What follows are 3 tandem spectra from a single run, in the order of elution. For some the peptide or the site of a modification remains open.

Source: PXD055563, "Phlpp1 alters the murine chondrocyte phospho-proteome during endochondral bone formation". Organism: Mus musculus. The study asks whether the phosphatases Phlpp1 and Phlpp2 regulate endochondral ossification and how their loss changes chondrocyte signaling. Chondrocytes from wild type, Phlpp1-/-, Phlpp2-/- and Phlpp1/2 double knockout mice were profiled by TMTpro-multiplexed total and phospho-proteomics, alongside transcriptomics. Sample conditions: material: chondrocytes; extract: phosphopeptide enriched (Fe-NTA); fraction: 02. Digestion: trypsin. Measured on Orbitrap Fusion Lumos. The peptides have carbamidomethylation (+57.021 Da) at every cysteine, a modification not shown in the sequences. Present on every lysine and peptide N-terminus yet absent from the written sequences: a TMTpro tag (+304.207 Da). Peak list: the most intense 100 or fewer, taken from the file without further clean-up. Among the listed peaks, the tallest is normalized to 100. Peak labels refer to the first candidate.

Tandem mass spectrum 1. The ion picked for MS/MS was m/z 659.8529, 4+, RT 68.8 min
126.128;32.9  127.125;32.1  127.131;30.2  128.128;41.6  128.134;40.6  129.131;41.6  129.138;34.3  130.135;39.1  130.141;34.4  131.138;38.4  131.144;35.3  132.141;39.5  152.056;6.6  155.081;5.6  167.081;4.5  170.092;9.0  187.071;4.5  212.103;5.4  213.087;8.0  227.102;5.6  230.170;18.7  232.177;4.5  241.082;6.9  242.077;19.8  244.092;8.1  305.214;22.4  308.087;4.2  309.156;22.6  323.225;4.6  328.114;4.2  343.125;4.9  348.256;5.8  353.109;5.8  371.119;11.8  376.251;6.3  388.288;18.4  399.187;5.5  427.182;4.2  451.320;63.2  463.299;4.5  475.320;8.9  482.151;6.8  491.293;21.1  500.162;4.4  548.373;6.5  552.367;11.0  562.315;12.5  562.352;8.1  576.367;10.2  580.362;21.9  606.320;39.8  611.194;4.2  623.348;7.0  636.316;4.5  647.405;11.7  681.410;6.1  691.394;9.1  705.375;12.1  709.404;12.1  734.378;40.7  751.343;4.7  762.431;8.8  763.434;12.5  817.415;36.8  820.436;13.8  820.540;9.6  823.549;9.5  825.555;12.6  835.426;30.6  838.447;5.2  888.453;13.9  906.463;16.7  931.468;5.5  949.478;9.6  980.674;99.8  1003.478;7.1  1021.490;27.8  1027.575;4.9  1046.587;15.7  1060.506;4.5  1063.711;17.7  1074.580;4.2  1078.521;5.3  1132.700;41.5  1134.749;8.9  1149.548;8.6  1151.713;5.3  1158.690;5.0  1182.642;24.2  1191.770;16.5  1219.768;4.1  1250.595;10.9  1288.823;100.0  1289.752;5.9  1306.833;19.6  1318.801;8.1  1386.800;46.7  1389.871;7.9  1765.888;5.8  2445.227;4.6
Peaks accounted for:
- tag reporter, 126.128
- tag reporter, 127.125
- tag reporter, 127.131
- tag reporter, 128.128
- tag reporter, 128.134
- tag reporter, 129.131
- tag reporter, 129.138
- tag reporter, 130.135
- tag reporter, 130.141
- tag reporter, 131.138
- tag reporter, 131.144
- tag reporter, 132.141
- int PG, 155.081
- int AD, 187.071
- int DQ, 244.092
- cleaved tag, 305.214
- y1, 451.320
- a1, 463.299
- b1, 491.293
- b2, 606.320
- b3, 734.378
- b4-18, 817.415
- b4, 835.426
- b5-18, 888.453
- b5, 906.463
- y3, 980.674
- b6-18, 1003.478
- b6, 1021.490
- y4-98, 1063.711
- y5-98, 1134.749
- b7, 1149.548
- y6-98, 1191.770
- b8, 1250.595
- y7-98, 1288.823
- y6, 1289.752
- y7, 1386.800
- y8-98, 1389.871
Peptide call: WDQTADQTPGAT[+79.9663]PKK
How sure: 0.99
Formula: C95[13C]21H186N23[15N]6O37P
Cleavages seen: 11 of 14
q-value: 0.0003
Order not shown by the fragments: G10-T12, P13-K14

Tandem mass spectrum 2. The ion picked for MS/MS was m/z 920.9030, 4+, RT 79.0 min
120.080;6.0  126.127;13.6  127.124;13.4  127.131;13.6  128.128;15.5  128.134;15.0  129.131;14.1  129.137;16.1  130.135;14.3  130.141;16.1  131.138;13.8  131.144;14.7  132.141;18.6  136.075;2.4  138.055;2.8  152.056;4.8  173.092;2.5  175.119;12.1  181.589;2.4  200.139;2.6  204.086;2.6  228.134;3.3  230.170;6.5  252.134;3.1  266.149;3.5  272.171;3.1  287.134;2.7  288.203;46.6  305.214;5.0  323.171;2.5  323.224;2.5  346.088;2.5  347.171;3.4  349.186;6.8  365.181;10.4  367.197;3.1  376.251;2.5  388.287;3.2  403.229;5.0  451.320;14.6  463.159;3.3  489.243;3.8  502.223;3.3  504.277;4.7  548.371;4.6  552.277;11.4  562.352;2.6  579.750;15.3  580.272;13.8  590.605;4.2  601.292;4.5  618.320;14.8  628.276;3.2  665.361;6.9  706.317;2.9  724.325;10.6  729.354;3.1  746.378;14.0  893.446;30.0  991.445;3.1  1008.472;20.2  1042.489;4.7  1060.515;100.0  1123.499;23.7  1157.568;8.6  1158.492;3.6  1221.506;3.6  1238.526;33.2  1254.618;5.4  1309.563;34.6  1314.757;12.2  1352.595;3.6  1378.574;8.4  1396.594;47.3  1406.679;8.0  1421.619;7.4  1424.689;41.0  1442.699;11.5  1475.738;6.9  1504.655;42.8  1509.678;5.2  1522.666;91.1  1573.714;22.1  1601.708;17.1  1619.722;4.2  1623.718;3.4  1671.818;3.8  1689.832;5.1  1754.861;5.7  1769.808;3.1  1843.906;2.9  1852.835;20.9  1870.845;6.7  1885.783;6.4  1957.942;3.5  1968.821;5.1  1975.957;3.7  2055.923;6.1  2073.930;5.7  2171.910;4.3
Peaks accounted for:
- imm F, 120.080
- tag reporter, 126.127
- tag reporter, 127.124
- tag reporter, 127.131
- tag reporter, 128.128
- tag reporter, 128.134
- tag reporter, 129.131
- tag reporter, 129.137
- tag reporter, 130.135
- tag reporter, 130.141
- tag reporter, 131.138
- tag reporter, 131.144
- tag reporter, 132.141
- int AT, 173.092
- y1, 175.119
- int NL-28, 200.139
- int NL, 228.134
- int PPA, 266.149
- int TAN, 287.134
- y2, 288.203
- cleaved tag, 305.214
- int DDD, 346.088
- y6-17^2, 365.181
- int TPPA, 367.197
- y3, 403.229
- int PPS[+79.9663]T, 463.159
- b6^2, 489.243
- y4, 504.277
- a2, 552.277
- b7^2, 579.750
- b2, 580.272
- y5-17, 601.292
- y5, 618.320
- b8^2, 628.276
- b4-18, 706.317
- b4, 724.325
- y6-17, 729.354
- y6, 746.378
- y7, 893.446
- y8-17, 991.445
- y8, 1008.472
- b7-98, 1060.515
- y9, 1123.499
- b8-98, 1157.568
- b7, 1158.492
- y10-17, 1221.506
- y10, 1238.526
- b9-98, 1254.618
- y11, 1309.563
- b9, 1352.595
- y12-18, 1378.574
- y12, 1396.594
- b10-98, 1421.619
- y13, 1509.678
- y27^2, 1522.666
- b12-98, 1619.722
- y14, 1623.718
- b14, 1885.783
- b15-18, 1968.821
- b17-98, 2073.930
- b17, 2171.910
Peptide call: CDGSPRT[+79.9663]PPS[+79.9663]TPPATANLSADDDFQNTDLR
How sure: 0.50
Also possible: CDGSPRT[+79.9663]PPST[+79.9663]PPATANLSADDDFQNTDLR, 0.35; CDGSPRT[+79.9663]PPSTPPAT[+79.9663]ANLSADDDFQNTDLR, 0.05

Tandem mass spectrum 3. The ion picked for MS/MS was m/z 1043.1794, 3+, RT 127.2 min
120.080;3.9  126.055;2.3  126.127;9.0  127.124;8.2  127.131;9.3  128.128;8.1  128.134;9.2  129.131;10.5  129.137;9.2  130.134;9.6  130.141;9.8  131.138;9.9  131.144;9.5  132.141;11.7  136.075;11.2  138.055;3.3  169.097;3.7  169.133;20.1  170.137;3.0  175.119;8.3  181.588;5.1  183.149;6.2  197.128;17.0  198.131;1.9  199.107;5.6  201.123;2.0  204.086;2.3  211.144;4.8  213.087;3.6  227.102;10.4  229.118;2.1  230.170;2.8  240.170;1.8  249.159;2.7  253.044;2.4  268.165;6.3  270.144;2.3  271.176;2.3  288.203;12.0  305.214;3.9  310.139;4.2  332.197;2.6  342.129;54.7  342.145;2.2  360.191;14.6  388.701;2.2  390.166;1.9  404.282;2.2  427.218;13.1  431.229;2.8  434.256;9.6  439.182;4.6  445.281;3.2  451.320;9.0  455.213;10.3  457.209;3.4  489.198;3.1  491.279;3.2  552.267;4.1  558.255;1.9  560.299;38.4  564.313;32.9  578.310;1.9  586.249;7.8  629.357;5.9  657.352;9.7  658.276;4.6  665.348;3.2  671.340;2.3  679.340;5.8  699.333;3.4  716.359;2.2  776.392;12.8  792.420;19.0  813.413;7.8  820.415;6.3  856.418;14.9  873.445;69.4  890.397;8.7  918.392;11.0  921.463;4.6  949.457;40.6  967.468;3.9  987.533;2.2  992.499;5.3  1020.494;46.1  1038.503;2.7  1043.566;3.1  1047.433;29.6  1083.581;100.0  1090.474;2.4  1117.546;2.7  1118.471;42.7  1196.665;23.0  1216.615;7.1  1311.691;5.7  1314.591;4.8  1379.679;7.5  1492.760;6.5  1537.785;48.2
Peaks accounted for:
- imm F, 120.080
- tag reporter, 126.127
- tag reporter, 127.124
- tag reporter, 127.131
- tag reporter, 128.128
- tag reporter, 128.134
- tag reporter, 129.131
- tag reporter, 129.137
- tag reporter, 130.134
- tag reporter, 130.141
- tag reporter, 131.138
- tag reporter, 131.144
- tag reporter, 132.141
- imm Y, 136.075
- int AP, 169.097
- int PV-28, 169.133
- int PV-28 13C, 170.137
- y1, 175.119
- int IP-28, 183.149
- int PV, 197.128
- int PV 13C, 198.131
- int PE-28, 199.107
- int DI-28, 201.123
- int IP, 211.144
- int PD, 213.087
- int PE, 227.102
- int DI, 229.118
- int APV, 268.165
- y2-17, 271.176
- y2, 288.203
- cleaved tag, 305.214
- int PPD, 310.139
- int PED, 342.129
- int PVY, 360.191
- y6^2, 388.701
- int PYE, 390.166
- int APVY, 431.229
- b1, 434.256
- int IPED, 455.213
- int PPDF, 457.209
- int PDFE, 489.198
- b2, 491.279
- int PEDIP, 552.267
- int PYEAP, 558.255
- b3-98, 560.299
- y4, 564.313
- int PPDFE, 586.249
- b4-98, 657.352
- b3, 658.276
- int PEDIPI, 665.348
- y5, 679.340
- int PPDFEL, 699.333
- y6, 776.392
- b5-98, 820.415
- y7-17, 856.418
- y7, 873.445
- a5, 890.397
- b5, 918.392
- b6-98, 949.457
- b7-98, 1020.494
- b6, 1047.433
- y9, 1083.581
- a7, 1090.474
- b8-98, 1117.546
- b7, 1118.471
- y10, 1196.665
- b9-98, 1216.615
- y11, 1311.691
- b9, 1314.591
- b10-98, 1379.679
- b11-98, 1492.760
- y13, 1537.785
Peptide call: EGS[+79.9663]PYEAPVYIPEDIPIPPDFELR
How sure: 0.99
Formula: C136[13C]7H213N28[15N]2O46P
Cleavages seen: 17 of 23
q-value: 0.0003
Order not shown by the fragments: P4-Y5, P8-V9, Y10-I11, P12-E13, P16-I17, F21-E22